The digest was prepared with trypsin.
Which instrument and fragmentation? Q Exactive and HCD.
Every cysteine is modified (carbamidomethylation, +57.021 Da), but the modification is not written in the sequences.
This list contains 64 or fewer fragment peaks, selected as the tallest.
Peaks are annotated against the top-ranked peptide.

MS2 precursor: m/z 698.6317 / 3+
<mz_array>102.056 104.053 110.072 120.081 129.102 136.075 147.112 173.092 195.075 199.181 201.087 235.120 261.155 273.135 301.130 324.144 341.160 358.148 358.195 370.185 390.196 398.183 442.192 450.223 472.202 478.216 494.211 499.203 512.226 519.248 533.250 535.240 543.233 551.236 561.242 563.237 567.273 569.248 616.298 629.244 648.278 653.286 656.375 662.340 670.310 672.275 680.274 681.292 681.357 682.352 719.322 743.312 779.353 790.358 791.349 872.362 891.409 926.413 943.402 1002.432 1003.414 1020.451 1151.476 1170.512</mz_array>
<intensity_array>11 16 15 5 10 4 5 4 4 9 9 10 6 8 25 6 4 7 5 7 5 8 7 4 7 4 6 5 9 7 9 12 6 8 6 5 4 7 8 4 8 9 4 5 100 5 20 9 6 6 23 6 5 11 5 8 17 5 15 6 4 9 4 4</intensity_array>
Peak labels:
719.32 y6
891.41 y8
104.05 M immonium
943.40 b10
790.36 y7
102.06 E immonium
129.10 a2
1020.45 y9
872.36 b9
648.28 y5
519.25 y4
472.20 b5
743.31 b8
261.16 y2
1002.43 y9-18
543.23 b6
390.20 y3
147.11 y1
672.28 b7
1151.48 y10
1003.41 y9-17
Likeliest peptide: VGGEQ[Deamidated]AEAEAMETAAEEENK (fairly confident, 90%)
Modified residues: deamidation on Q5
Formula: C83H132N22O39S
Calculated mass: 2092.8743 Da
Precursor error: -0.5 ppm
Matched intensity: 32%
Bond coverage: 15 of 19
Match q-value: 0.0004
Protein: Interleukin enhancer binding factor 3-like protein (ILF3, I3VQH4)
Organism: Gallus gallus
Residues whose order the peaks leave open: V1-Q5